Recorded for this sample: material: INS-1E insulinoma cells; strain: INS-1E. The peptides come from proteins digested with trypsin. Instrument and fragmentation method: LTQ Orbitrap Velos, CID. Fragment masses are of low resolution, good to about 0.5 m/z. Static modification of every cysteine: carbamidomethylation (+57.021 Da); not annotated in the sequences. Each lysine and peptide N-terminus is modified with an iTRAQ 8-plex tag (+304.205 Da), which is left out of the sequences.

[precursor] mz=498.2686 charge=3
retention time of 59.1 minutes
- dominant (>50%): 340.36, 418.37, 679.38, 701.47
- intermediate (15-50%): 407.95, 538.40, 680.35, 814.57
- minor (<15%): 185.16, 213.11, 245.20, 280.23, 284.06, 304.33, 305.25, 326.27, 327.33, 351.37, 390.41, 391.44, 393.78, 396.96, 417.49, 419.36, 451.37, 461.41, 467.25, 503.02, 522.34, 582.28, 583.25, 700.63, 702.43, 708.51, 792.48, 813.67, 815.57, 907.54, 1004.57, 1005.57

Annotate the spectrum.
304.33: y2+ +ER
467.25: y3+ +Y
582.28: y4+ +D
679.38: y5+ +P
340.36: y5++
792.48: y6+ +L
396.96: y6++
907.54: y7+ +D
1004.57: y8+ +P
503.02: y8++
538.40: y9++ +A
418.37: b1+ +I
245.20: b2++ +A
701.47: b4+ +PD
814.57: b5+ +L
407.95: b5++
390.41: a1+
461.41: a2+
419.36: b1+ M+1
583.25: y4+ M+1
680.35: y5+ M+1
702.43: b4+ M+1
815.57: b5+ M+1
1005.57: y8+ M+1

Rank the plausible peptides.
#1 IAPDLPDYER (99%)

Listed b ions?
b1, b2, b4 and b5.

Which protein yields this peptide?
Leucine rich repeats and calponin homology domain containing 3 (Lrch3, D3ZWD1, Rattus norvegicus), residues 275 to 284; it is shared, with other genes numbering 1.

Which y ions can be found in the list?
y2, y3, y4, y5, y6, y7, y8 and y9.